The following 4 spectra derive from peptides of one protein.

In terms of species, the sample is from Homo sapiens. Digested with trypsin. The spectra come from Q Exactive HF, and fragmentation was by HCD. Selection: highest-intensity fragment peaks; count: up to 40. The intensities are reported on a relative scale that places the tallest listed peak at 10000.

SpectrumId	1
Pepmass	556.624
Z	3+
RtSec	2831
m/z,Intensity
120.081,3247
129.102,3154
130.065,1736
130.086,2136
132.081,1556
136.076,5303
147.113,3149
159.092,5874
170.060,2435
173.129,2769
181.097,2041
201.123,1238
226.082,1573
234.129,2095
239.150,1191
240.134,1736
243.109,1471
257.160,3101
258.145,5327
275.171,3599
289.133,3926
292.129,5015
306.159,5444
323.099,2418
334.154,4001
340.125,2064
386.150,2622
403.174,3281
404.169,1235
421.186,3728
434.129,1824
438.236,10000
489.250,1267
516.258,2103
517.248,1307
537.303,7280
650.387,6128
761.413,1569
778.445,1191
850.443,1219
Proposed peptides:
* WFSIQNNQLVYQK | near certain, 99%
Fragment ions: 120.081 [immonium F] | 129.102 [y1-H2O] | 130.086 [y1-NH3] | 136.076 [immonium Y] | 147.113 [y1] | 159.092 [immonium W] | 173.129 [internal-SI-CO] | 201.123 [internal-SI] | 243.109 [internal-QN] | 257.160 [y2-H2O] | 258.145 [y2-NH3] | 275.171 [y2] | 292.129 [internal-YQ] | 306.159 [a2] | 334.154 [b2] | 403.174 [b3-H2O] | 421.186 [b3] | 438.236 [y3] | 516.258 [b4-H2O] | 537.303 [y4] | 650.387 [y5] | 761.413 [y6-NH3] | 778.445 [y6]

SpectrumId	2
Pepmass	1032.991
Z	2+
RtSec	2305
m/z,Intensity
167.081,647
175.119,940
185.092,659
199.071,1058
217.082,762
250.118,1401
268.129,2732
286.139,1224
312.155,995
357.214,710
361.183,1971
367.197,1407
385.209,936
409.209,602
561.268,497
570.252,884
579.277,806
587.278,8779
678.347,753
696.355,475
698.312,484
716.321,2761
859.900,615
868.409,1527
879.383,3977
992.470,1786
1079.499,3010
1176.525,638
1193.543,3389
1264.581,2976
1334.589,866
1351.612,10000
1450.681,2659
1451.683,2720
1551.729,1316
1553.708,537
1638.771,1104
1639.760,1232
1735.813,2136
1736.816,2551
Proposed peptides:
* ESLPSTVSANSLYEPEGER | near certain, 99%
Fragment ions: 167.081 [internal-PS-H2O] | 175.119 [y1] | 185.092 [internal-PS] | 199.071 [b2-H2O] | 217.082 [b2] | 268.129 [internal-PST-H2O] | 286.139 [internal-PST] | 312.155 [b3-H2O] | 361.183 [y3] | 385.209 [internal-SLPS] | 409.209 [b4-H2O] | 570.252 [y5-NH3] | 587.278 [y5] | 696.355 [b7-H2O] | 698.312 [y6-H2O] | 716.321 [y6] | 859.900 [y16-NH3++] | 868.409 [y16++] | 879.383 [y7] | 992.470 [y8] | 1079.499 [y9] | 1176.525 [y10-NH3] | 1193.543 [y10] | 1264.581 [y11] | 1334.589 [y12-NH3] | 1351.612 [y12] | 1450.681 [y13] | 1451.683 [y13 M+1] | 1551.729 [y14] | 1638.771 [y15] | 1735.813 [y16] | 1736.816 [y16 M+1]

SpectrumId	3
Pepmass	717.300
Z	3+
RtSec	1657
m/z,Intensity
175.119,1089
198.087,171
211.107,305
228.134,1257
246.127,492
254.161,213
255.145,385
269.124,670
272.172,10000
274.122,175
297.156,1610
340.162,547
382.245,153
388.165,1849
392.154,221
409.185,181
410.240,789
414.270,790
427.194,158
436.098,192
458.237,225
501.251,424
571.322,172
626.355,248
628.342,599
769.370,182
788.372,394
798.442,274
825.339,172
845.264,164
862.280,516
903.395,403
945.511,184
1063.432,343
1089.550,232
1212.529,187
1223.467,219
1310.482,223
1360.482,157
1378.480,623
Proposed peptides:
* VQC[+57.0215]IPGNASC[+57.0215]C[+57.0215]DC[+57.0215]GLADPR | near certain, 99%
Fragment ions: 175.119 [y1] | 211.107 [b2-NH3] | 228.134 [b2] | 246.127 [internal-C[+57.0215]I-CO] | 254.161 [y2-H2O] | 255.145 [y2-NH3] | 269.124 [internal-PGN] | 272.172 [y2] | 274.122 [internal-C[+57.0215]I] | 340.162 [internal-PGNA] | 388.165 [b3] | 427.194 [internal-PGNAS] | 436.098 [internal-C[+57.0215]C[+57.0215]D] | 458.237 [y4] | 501.251 [b4] | 571.322 [y5] | 628.342 [y6] | 769.370 [b7] | 788.372 [y7] | 825.339 [y15++] | 903.395 [y8] | 1063.432 [y9] | 1223.467 [y10] | 1310.482 [y11]

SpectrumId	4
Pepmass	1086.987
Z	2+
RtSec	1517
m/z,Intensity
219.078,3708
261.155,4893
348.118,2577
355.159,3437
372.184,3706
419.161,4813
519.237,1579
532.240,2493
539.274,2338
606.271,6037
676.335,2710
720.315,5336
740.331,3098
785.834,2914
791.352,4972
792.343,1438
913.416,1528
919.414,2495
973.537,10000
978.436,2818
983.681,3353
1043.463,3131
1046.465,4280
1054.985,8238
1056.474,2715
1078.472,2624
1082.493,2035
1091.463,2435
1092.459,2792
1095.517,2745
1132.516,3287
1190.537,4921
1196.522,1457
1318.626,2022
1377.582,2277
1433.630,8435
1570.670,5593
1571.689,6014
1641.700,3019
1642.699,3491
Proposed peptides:
* M[+15.9949]AEALAHGADVNWANSEENK | near certain, 99%
Fragment ions: 219.078 [b2] | 261.155 [y2] | 348.118 [b3] | 355.159 [b4-CH4SO] | 372.184 [y3-H2O] | 419.161 [b4] | 519.237 [y4] | 532.240 [b5] | 606.271 [y5] | 676.335 [b7-CH4SO] | 720.315 [y6] | 740.331 [b7] | 785.834 [y14++] | 791.352 [y7] | 913.416 [y17++] | 1054.985 [prec-CH4SO++] | 1078.472 [prec-NH3++] | 1082.493 [b11] | 1091.463 [y9] | 1092.459 [y9 M+1] | 1190.537 [y10] | 1196.522 [b12] | 1433.630 [y13] | 1570.670 [y14] | 1641.700 [y15] | 1642.699 [y15 M+1]

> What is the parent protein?
Arf-GAP with coiled-coil, ANK repeat and PH domain-containing protein 2 (ACAP2, Q15057).

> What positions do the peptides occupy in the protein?
WFSIQNNQLVYQK (288-300), VQCIPGNASCCDCGLADPR (405-423), ESLPSTVSANSLYEPEGER (574-592), MAEALAHGADVNWANSEENK (622-641).

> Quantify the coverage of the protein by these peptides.
Coverage by residue: 71 of 778 (9%).